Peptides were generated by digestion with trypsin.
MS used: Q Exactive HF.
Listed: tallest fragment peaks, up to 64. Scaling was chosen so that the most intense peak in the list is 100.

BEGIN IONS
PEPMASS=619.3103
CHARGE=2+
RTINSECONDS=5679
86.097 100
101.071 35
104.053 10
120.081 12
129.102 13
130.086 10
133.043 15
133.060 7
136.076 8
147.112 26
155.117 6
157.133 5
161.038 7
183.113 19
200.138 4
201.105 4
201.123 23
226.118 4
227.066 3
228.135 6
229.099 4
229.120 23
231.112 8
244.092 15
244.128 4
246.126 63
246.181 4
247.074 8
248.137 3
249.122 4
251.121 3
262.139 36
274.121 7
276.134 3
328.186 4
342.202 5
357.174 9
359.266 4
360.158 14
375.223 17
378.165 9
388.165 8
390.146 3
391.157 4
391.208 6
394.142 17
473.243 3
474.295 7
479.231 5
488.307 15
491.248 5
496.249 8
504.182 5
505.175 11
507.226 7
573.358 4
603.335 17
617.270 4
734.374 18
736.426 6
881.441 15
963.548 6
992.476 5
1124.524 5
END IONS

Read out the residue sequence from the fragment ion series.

The precursor is at m/z 619.3103, its charge is 2+, and its neutral mass is 1236.606 Da.

Series: y; read from: C-terminus; start: water plus a proton (19.018):
y1 147.112: +128.094 = K
y2 262.139: +115.027 = D
y3 375.223: +113.084 = L/I
y4 488.307: +113.084 = L/I
y5 603.335: +115.028 = D
y6 734.374: +131.039 = M
y7 881.441: +147.067 = F
y9 1124.524: +243.083 = a gap that could be D + Q, or E + N, or G + W
Intact peptide (MH+) less the final y ion: 113.09 = L/I

b ions: N-terminus first, starting mass one proton (1.007):
b2 229.120: +228.113 = a gap that could be D + L/I, or E + V, or M + P
b3 357.174: +128.054 = Q

b 229.120 plus y 1124.524 differs from the neutral mass plus two protons by 115.02 = D

Peptide: LDQFMDLIDK | calculated mass: 1236.606 Da. Caveat: nothing in these steps tells L from I.

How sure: confident
What each peak is: {"imm L/I": 86.097, "imm Q": 101.071, "imm M": 104.053, "imm F": 120.081, "y1-H2O": 129.102, "y1-NH3": 130.086, "y1": 147.112, "a2": 201.123, "b2": 229.120, "int(DQ)": 244.092, "y2-H2O": 244.128, "int(MD)": 247.074, "int(QF-CO)": 248.137, "y2": 262.139, "int(QF)": 276.134, "int(DLI)": 342.202, "b3": 357.174, "int(MDL)": 360.158, "y3": 375.223, "int(DQF)": 391.157, "int(FMD)": 394.142, "int(MDLI)": 473.243, "y4": 488.307, "y8-H2O^2+": 496.249, "int(FMDL)": 507.226, "y5": 603.335, "b5-H2O": 617.270, "y6": 734.374, "y7": 881.441, "y8-NH3": 992.476, "y9": 1124.524}
Apparently also in the isolation window: C[Carbamidomethyl]INLYVDLVK, charge 2, m/z 618.84; its peaks: y2 246.181, b2 274.121, y3 359.266, b3 388.165, y4 474.295, y5 573.358, y6 736.426, y8 963.548